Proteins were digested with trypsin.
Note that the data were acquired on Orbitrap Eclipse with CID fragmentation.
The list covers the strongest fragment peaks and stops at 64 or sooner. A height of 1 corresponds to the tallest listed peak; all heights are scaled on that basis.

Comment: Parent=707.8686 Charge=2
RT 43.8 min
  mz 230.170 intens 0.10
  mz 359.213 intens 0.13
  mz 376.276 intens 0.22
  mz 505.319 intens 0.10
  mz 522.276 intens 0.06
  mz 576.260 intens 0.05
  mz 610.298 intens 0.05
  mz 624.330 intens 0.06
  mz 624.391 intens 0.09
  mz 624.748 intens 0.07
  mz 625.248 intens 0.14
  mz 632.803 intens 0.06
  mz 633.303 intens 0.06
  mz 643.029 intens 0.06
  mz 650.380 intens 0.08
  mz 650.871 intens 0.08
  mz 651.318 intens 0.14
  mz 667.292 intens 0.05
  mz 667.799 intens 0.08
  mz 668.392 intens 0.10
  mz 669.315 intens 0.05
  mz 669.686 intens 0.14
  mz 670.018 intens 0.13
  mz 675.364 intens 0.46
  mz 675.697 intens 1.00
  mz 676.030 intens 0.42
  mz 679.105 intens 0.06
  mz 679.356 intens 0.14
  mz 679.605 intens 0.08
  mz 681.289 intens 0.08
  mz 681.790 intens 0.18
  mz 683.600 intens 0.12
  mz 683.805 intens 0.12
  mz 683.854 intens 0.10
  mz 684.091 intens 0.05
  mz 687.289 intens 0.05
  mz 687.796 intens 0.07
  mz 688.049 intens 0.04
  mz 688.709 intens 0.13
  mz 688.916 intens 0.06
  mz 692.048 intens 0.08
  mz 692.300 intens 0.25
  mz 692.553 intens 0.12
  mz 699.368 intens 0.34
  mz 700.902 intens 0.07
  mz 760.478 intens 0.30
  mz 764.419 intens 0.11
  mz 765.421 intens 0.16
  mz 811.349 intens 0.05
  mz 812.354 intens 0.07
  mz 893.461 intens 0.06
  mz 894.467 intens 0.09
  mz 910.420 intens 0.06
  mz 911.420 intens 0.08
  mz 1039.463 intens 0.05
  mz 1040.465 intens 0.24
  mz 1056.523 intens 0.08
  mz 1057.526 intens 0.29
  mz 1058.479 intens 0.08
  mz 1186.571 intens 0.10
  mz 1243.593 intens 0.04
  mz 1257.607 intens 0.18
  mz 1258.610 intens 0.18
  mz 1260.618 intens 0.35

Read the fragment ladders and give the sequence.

With a charge of 2+, the precursor at m/z 707.8686 amounts to 1413.723 Da as a neutral molecule.

From a start of water plus a proton (19.018), the y ions read from the C-terminal end:
y1 376.276: +357.258 = K(+229.16)
y2 505.319: +129.043 = E
y4 764.419: +259.100 = a gap (could be C(+57.02) + V, or M + Q, in either order)
y5 893.461: +129.042 = E
y6 1056.523: +163.062 = Y
Mass difference, last y ion to MH+: 358.21 = E with the terminal +229.16

b series, reading in from the N-terminus, initial value a proton (1.007):
b1 359.213: +358.206 = E with the terminal +229.16
b2 522.276: +163.063 = Y
b3 651.318: +129.042 = E
b4 811.349: +160.031 = C(+57.02)
b5 910.420: +99.071 = V
b6 1039.463: +129.043 = E
Subtracting water and the last b ion from MH+: 357.26 = K(+229.16)

The peptide in the match is (+229.16)-EYEC(+57.02)VEK(+229.16), at 1413.722 Da by calculation.

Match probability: 99%
Peaks accounted for: 230.170 (intact tag) | 359.213 (b1) | 376.276 (y1) | 505.319 (y2) | 522.276 (b2) | 633.303 (b3-H2O) | 651.318 (b3) | 764.419 (y4) | 811.349 (b4) | 893.461 (y5) | 910.420 (b5) | 1039.463 (b6) | 1056.523 (y6)